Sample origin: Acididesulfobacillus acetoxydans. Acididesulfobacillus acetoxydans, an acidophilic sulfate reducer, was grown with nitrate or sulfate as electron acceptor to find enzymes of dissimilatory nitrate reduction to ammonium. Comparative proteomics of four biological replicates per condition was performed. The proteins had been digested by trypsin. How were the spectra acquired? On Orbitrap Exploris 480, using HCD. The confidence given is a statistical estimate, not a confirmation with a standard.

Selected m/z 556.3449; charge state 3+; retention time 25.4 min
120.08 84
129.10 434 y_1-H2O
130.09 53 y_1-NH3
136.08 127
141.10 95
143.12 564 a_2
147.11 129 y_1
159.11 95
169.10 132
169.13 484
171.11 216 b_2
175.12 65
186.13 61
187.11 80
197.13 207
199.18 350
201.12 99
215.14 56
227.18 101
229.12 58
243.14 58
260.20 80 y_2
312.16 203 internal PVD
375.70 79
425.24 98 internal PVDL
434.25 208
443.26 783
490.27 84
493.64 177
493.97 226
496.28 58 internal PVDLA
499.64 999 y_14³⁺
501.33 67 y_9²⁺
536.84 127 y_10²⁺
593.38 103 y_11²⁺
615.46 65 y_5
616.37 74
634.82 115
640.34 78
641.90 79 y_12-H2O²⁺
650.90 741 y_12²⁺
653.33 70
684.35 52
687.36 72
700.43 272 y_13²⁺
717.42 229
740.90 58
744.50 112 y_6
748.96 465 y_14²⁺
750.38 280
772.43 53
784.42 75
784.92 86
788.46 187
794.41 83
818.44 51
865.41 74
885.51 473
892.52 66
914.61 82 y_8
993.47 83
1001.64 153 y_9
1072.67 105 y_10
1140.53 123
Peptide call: AVPVDLASGIEKVKLK
Assignment confidence: confident
Mods: none; Theoretical neutral mass: 1666.0029 Da; Protein match: 2Fe-2S ferredoxin-type iron-sulfur binding domain protein (DEACI_0771, A0A8S0XXD4); Protein positions: 107-122; Taxon: Acididesulfobacillus acetoxydans
Apparently also in the isolation window: VSLVKFQDPYESVR (3+), giving y_1 175.12, b_2 187.11, y_4 490.27, y_5 653.33, y_6 750.38, y_7 865.41, y_8 993.47, y_9 1140.53